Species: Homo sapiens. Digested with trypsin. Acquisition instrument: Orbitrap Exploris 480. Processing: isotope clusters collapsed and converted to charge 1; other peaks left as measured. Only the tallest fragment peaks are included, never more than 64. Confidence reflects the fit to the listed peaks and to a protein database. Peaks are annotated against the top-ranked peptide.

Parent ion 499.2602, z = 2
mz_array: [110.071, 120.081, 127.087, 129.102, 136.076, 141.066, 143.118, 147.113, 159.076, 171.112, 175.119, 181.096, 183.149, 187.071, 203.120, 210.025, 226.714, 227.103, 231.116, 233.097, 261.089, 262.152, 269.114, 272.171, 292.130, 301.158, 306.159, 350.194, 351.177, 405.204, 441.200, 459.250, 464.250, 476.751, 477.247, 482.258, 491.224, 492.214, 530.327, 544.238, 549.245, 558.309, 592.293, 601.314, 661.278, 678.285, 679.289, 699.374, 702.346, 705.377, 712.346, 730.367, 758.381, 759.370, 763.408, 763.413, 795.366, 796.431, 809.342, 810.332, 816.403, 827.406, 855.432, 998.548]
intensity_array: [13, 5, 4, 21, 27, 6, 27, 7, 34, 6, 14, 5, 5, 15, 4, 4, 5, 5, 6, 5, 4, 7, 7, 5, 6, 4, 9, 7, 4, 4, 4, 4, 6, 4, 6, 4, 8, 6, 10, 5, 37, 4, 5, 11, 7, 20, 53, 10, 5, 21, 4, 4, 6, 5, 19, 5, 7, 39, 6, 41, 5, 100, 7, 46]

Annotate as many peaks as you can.
ion	m/z
y(1) +K	147.113
y(3) +M(ox)G	351.177
y(4) +L	464.250
y(5) +H	601.314
y(5) 2+	301.158
y(6) +E	730.367
y(7) +P	827.406
b(2) +GI	171.112
y(1)-H2O	129.102
y(6)-H2O	712.346
y(7)-CH4SO	763.408
y(7)-H2O 2+	405.204
a(2)	143.118
internal IPEH	477.247
imm. H	110.071

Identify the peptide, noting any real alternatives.
* GIPEHLM(ox)GK (prob. 99%)

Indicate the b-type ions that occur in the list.
b2.